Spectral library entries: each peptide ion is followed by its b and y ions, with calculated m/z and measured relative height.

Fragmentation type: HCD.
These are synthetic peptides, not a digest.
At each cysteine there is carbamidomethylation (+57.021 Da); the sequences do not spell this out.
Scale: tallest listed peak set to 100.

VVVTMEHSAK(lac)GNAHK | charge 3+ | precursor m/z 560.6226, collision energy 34
741.36;100% [y13^2]
199.14;79% [b2]
691.83;65% [y12^2]
884.46;59% [y8]
1021.52;35% [y9]
511.26;34% [y9^2]
147.11;33% [y1]
797.43;33% [y7]
526.27;26% [y5]
641.30;24% [y11^2]
284.17;24% [y2]
575.78;17% [y10^2]
1150.56;16% [y10]
790.90;14% [y14^2]
355.21;7% [y3]
1281.60;6% [y11]
469.25;5% [y4]
298.21;4% [b3]
1382.65;3% [y12]

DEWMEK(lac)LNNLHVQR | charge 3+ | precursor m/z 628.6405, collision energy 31
175.12;100% [y1]
597.34;75% [y9^2]
880.47;53% [y7]
303.18;49% [y2]
539.30;47% [y4]
402.25;45% [y3]
431.16;37% [b3]
993.56;36% [y8]
245.08;36% [b2]
727.38;31% [y11^2]
661.86;30% [y10^2]
497.28;26% [y8^2]
766.43;17% [y6]
440.74;17% [y7^2]
820.42;15% [y12^2]
1322.72;9% [y10]
270.16;9% [y4^2]
652.39;9% [y5]
691.24;5% [b5]
562.20;4% [b4]
1193.67;3% [y9]
502.72;3% [b7^2]
884.94;1% [y13^2]
383.72;1% [y6^2]
891.36;1% [b6]

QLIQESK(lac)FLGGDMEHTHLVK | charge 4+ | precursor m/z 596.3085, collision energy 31
612.30;100% [y11^2]
668.84;61% [y12^2]
147.11;40% [y1]
246.18;25% [y2]
242.15;25% [b2]
742.37;23% [y13^2]
497.76;19% [y8^2]
612.34;15% [b5]
699.37;15% [b6]
597.37;13% [y5]
355.23;12% [b3]
885.95;9% [y15^2]
583.78;7% [y10^2]
359.27;7% [y3]
1223.58;6% [y11]
496.32;6% [y4]
734.43;4% [y6]
842.43;4% [y14^2]
899.48;3% [b7]
483.29;3% [b4]
893.43;1% [b15^2]

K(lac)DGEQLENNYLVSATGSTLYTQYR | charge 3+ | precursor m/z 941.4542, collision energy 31
632.28;100% [b10^2]
730.35;88% [y5]
1088.54;67% [y9]
1189.58;54% [y10]
843.44;47% [y6]
1347.65;46% [y12]
1263.55;43% [b10]
1031.52;42% [y8]
1100.49;39% [b9]
567.29;39% [y4]
175.12;37% [y1]
550.75;37% [b9^2]
944.48;35% [y7]
630.27;29% [b5]
1446.72;27% [y13]
338.18;22% [y2]
316.15;21% [b2]
1260.62;19% [y11]
502.21;17% [b4]
466.24;15% [y3]
743.36;14% [b6]
1376.63;12% [b11]
688.82;12% [b11^2]
872.40;8% [b7]
373.17;7% [b3]
1475.70;6% [b12]
372.18;5% [b6^2]
315.64;5% [b5^2]
861.94;4% [y15^2]
595.30;3% [y10^2]
493.72;3% [b8^2]
918.96;3% [y16^2]
1179.06;2% [b21^2]
986.44;2% [b8]
436.70;2% [b7^2]
1225.60;2% [y21^2]
1040.50;2% [y18^2]
630.81;1% [y11^2]
781.87;1% [b13^2]
1559.81;1% [y14]
1562.73;1% [b13]
1047.01;1% [b19^2]

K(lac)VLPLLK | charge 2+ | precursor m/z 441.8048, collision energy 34
470.33;100% [y4]
583.42;73% [y5]
300.19;56% [b2]
260.20;55% [y2]
413.28;48% [b3]
147.11;45% [y1]
682.49;28% [y6]
510.33;13% [b4]
623.41;11% [b5]
373.28;11% [y3]
736.50;1% [b6]

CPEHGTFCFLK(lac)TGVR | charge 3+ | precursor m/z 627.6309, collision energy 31
632.37;100% [y5]
432.26;67% [y4]
745.46;56% [y6]
175.12;37% [y1]
892.53;35% [y7]
331.21;26% [y3]
581.21;8% [b5]
274.19;8% [y2]
446.77;3% [y7^2]
316.69;2% [y5^2]
216.63;1% [y4^2]
262.60;1% [b4^2]
258.09;1% [b2]
650.84;1% [y10^2]
775.84;1% [b12^2]
860.93;1% [y14^2]
600.32;1% [y9^2]
625.26;1% [b10^2]

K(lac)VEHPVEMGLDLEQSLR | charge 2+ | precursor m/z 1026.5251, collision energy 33
1486.76;100% [y13]
175.12;29% [y1]
745.42;29% [y6]
1290.64;20% [y11]
566.29;17% [b4]
429.23;17% [b3]
1161.59;16% [y10]
1389.70;11% [y12]
1030.55;11% [y9]
300.19;9% [b2]
503.29;9% [y4]
1623.82;7% [y14]
812.41;6% [y14^2]
860.45;5% [y7]
1752.86;5% [y15]
1307.63;5% [b11]
288.20;5% [y2]
375.24;4% [y3]

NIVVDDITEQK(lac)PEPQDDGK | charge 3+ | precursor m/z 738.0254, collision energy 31
885.39;100% [y8]
659.30;84% [y6]
228.13;66% [b2]
327.20;33% [b3]
443.20;27% [y8^2]
147.11;25% [y1]
330.15;16% [y6^2]
656.33;13% [b6]
434.19;10% [y4]
562.25;9% [y5]
204.13;9% [y2]
543.26;9% [y9^2]
769.41;8% [b7]
1085.51;8% [y9]
1127.56;7% [b10]
319.16;7% [y3]
788.34;5% [y7]
870.46;5% [b8]
999.50;5% [b9]
426.27;4% [b4]
1342.61;4% [y11]
893.90;2% [y15^2]
1327.67;2% [b11]
541.30;2% [b5]
607.29;2% [y10^2]
664.34;1% [b11^2]
1213.57;1% [y10]
1443.66;1% [y12]
1671.77;1% [y14]
947.46;1% [b16^2]
1556.74;1% [y13]

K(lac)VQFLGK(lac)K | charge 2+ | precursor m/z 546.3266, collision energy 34
792.46;100% [y6]
404.25;80% [y3]
664.40;59% [y5]
147.11;51% [y1]
517.33;49% [y4]
300.19;45% [b2]
891.53;40% [y7]
347.23;38% [y2]
428.25;22% [b3]
575.32;8% [b4]

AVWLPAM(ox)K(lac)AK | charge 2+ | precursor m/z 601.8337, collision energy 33
733.39;100% [y6]
357.19;31% [b3]
367.20;20% [y6^2]
846.48;15% [y7]
171.11;11% [b2]
1032.55;7% [y8]
470.28;5% [b4]
565.30;5% [y4]
636.34;5% [y5]
418.27;5% [y3]
147.11;4% [y1]
566.32;2% [y9^2]
423.74;2% [y7^2]
218.15;1% [y2]
567.33;1% [b5]

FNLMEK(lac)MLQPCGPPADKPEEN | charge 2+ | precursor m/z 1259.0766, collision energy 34
262.12;100% [b2]
375.20;63% [b3]
616.29;58% [y5]
996.46;44% [y9]
488.20;40% [y4]
1053.48;38% [y10]
835.40;28% [b6]
731.32;19% [y6]
635.29;16% [b5]
899.41;15% [y8]
506.24;12% [b4]
966.44;11% [b7]
802.36;8% [y7]
262.10;7% [y2]

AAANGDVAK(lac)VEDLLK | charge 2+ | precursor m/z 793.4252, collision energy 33
987.57;100% [y8]
147.11;72% [y1]
716.42;64% [y6]
143.08;63% [b2]
1258.69;49% [y11]
916.53;49% [y7]
260.20;39% [y2]
1086.64;38% [y9]
1213.57;36% [b12]
617.35;28% [y5]
488.31;22% [y4]
373.28;16% [y3]
1372.73;16% [y12]
214.12;15% [b3]

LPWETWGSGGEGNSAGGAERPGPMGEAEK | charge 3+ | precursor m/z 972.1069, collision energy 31
1051.46;100% [y23^2]
1144.50;58% [y24^2]
211.14;43% [b2]
1195.03;41% [y25^2]
1259.55;40% [y26^2]
397.22;39% [b3]
526.27;29% [b4]
1352.59;27% [y27^2]
147.11;25% [y1]
979.44;25% [y21^2]
347.19;24% [y3]
915.42;23% [y9]
1022.95;22% [y22^2]
950.93;17% [y20^2]
627.31;16% [b5]
857.89;14% [y18^2]
1071.49;14% [b10]
533.26;13% [y5]
1200.53;13% [b11]
536.27;11% [y10^2]
476.24;11% [y4]
922.42;9% [y19^2]
813.39;9% [b6]
728.85;9% [y15^2]
276.16;8% [y2]
829.38;8% [y17^2]
1385.65;7% [y14]
761.35;7% [y7]
664.82;6% [y13^2]
1657.76;6% [y17]
1371.60;4% [b13]
1714.78;3% [y18]
1257.55;3% [b12]
600.79;3% [y11^2]
1456.68;3% [y15]
636.31;2% [y12^2]
1271.60;2% [y12]
772.36;2% [y16^2]
1900.85;1% [y20]
1284.56;1% [b26^2]
1957.87;1% [y21]
1328.63;1% [y13]
693.33;1% [y14^2]
957.45;1% [b8]
818.37;1% [y8]
1126.01;1% [b23^2]
1220.04;1% [b25^2]
1384.60;1% [b28^2]
1543.72;1% [y16]
1077.49;1% [b22^2]

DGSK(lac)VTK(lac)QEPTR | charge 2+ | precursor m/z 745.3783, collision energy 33
931.48;100% [y7]
1030.55;51% [y8]
373.22;25% [y3]
175.12;24% [y1]
830.44;20% [y6]
630.32;17% [y5]
502.26;11% [y4]
460.20;8% [b4]
1230.67;6% [y9]
559.27;3% [b5]
173.06;3% [b2]
1117.54;2% [b9]
260.09;2% [b3]